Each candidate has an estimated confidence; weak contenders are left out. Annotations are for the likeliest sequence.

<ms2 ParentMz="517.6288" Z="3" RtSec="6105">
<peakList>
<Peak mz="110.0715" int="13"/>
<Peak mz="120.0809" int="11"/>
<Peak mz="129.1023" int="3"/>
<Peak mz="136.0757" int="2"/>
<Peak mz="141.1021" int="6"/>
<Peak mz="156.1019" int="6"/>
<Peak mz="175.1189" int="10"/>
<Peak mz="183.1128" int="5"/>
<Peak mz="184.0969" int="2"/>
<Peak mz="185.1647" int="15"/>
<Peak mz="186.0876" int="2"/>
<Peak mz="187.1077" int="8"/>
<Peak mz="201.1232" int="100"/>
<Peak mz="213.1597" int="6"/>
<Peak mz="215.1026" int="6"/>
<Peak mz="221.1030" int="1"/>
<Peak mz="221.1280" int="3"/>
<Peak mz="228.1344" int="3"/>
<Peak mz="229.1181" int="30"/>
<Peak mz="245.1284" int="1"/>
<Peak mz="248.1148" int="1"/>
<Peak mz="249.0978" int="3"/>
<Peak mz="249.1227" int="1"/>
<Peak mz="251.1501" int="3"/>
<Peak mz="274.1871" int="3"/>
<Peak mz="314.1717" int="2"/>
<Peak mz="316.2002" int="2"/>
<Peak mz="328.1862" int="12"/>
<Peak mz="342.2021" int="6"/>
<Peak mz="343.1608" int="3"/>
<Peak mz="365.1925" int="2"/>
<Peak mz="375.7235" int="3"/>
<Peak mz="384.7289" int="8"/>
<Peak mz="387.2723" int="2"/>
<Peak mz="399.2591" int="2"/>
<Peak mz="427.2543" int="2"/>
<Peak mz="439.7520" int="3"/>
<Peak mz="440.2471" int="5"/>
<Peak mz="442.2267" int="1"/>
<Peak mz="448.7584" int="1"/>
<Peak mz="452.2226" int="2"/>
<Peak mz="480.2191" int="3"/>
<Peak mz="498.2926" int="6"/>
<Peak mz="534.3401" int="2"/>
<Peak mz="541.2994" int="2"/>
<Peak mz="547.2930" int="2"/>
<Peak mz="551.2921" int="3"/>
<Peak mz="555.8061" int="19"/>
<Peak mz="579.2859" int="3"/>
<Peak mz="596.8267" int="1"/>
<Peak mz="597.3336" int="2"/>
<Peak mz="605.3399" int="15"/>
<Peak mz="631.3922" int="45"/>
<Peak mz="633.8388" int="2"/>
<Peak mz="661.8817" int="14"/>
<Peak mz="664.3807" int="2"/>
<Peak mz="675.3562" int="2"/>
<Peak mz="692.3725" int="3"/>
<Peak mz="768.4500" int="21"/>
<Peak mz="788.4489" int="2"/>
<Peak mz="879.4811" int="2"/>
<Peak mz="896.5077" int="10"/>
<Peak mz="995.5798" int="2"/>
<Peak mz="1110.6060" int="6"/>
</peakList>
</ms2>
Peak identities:
y1+ +R 175.1189
y2+ +V 274.1871
y3+ +I 387.2723
y4+ +F 534.3401
y5+ +P 631.3922
y5++ 316.2002
y6+ +H 768.4500
y6++ 384.7289
y7+ +Q 896.5077
y7++ 448.7584
y8+ +V 995.5798
y8++ 498.2926
y9+ +D 1110.6060
y9++ 555.8061
y10++ +V 605.3399
y11++ +L 661.8817
b2+ +DI 229.1181
b3+ +L 342.2021
y7-NH3+ 879.4811
y7-NH3++ 440.2471
y9-NH3++ 547.2930
y10-NH3++ 596.8267
a2+ 201.1232
internal-LV-CO 185.1647
internal-VD-CO 187.1077
internal-LV 213.1597
internal-VD 215.1026
internal-VQ 228.1344
internal-PF 245.1284
internal-VDV 314.1717
internal-LVD 328.1862
internal-DVQ 343.1608
internal-VQH 365.1925
internal-LVDV 427.2543
internal-VDVQ 442.2267
internal-DVQH 480.2191
imm(H) 110.0715
imm(F) 120.0809
y10-NH3++ isotope 597.3336
Match: DILVDVQHPFIVR
Conf.: high, 99%
Chemical formula: C72H115N19O19
Monoisotopic mass: 1549.8617 Da
Share of listed intensity explained: 86%
Cleavages seen: 11 of 12
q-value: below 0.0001
Stretches of unproven order: D1-I2

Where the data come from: In terms of species, the sample is from Nematostella vectensis. Proteolytic enzyme: trypsin. The spectra come from Q Exactive, and fragmentation was by HCD.